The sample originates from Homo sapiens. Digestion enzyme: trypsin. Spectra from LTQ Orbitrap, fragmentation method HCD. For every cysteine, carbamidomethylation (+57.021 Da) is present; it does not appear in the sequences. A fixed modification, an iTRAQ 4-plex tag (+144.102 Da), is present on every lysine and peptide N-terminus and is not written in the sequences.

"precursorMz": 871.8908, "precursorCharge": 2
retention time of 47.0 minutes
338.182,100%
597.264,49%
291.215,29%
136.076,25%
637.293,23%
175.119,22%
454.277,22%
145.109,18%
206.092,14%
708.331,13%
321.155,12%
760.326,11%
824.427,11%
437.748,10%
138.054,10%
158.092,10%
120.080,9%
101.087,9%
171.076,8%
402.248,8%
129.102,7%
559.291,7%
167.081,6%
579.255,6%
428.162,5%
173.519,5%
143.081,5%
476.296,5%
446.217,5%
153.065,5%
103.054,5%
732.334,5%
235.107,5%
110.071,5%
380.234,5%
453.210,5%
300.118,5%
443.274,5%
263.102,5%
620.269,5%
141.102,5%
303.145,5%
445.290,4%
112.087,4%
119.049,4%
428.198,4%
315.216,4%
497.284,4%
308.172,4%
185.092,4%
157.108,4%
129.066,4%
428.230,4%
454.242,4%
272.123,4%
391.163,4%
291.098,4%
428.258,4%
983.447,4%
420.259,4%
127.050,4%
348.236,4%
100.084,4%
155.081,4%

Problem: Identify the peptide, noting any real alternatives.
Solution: YSSDYFQAPSDYR
Estimated confidence: 99%

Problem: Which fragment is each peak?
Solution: {"112.087": "imm(R-NH3)", "120.080": "imm(F)", "136.076": "imm(Y)", "145.109": "cleaved tag", "157.108": "y1-H2O", "158.092": "y1-NH3", "167.081": "int(PS-H2O)", "175.119": "y1", "185.092": "int(PS)", "300.118": "int(PSD)", "308.172": "b1", "321.155": "y2-NH3", "338.182": "y2", "453.210": "y3", "454.242": "a3", "579.255": "b4-H2O", "597.264": "b4", "620.269": "y5-NH3", "637.293": "y5", "708.331": "y6", "732.334": "a5", "760.326": "b5"}